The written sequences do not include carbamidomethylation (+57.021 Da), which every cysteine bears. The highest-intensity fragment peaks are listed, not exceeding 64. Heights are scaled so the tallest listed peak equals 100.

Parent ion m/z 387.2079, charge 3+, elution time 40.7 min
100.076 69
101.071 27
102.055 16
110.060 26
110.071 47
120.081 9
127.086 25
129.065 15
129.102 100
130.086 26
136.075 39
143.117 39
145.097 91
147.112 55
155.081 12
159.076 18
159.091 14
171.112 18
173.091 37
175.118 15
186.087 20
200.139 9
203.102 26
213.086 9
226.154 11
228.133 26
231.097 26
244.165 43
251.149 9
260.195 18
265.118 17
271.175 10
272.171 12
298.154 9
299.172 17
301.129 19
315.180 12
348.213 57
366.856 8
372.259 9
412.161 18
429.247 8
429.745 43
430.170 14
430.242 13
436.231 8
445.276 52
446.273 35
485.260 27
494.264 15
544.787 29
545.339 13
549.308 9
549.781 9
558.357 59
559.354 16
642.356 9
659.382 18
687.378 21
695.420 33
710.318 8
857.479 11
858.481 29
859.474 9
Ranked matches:
1. ATEYHLGQLK	0.99
Theoretical neutral mass: 1158.6033 Da | Mass error: -1.2 ppm | Intensity explained: 66% | Bond coverage: 8 of 9 | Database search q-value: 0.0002 | Precursor neutral mass: 1158.602 Da | Order not fixed by the main ion series: G7-Q8
Peak labels: 101.071 = imm Q, 102.055 = imm E, 110.071 = imm H, 129.102 = y1-H2O, 130.086 = y1-NH3, 136.075 = imm Y, 143.117 = int. LG-CO, 145.097 = a2, 147.112 = y1, 155.081 = b2-H2O, 171.112 = int. LG, 173.091 = b2, 186.087 = int. GQ, 203.102 = int. TE-CO, 213.086 = int. TE-H2O, 231.097 = int. TE, 251.149 = int. HL, 260.195 = y2, 299.172 = int. LGQ, 301.129 = int. YH, 348.213 = y6^2, 412.161 = int. EYH-H2O, 429.745 = y7^2, 430.170 = int. EYH, 436.231 = int. HLGQ, 445.276 = y4, 485.260 = y8-H2O^2, 494.264 = y8^2, 544.787 = y9^2, 558.357 = y5, 695.420 = y6, 858.481 = y7

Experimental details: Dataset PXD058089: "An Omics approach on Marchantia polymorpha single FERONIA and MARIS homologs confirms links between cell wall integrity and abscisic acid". Sample species: Marchantia polymorpha. Protease: trypsin. Run on Q Exactive Plus, fragmented with HCD.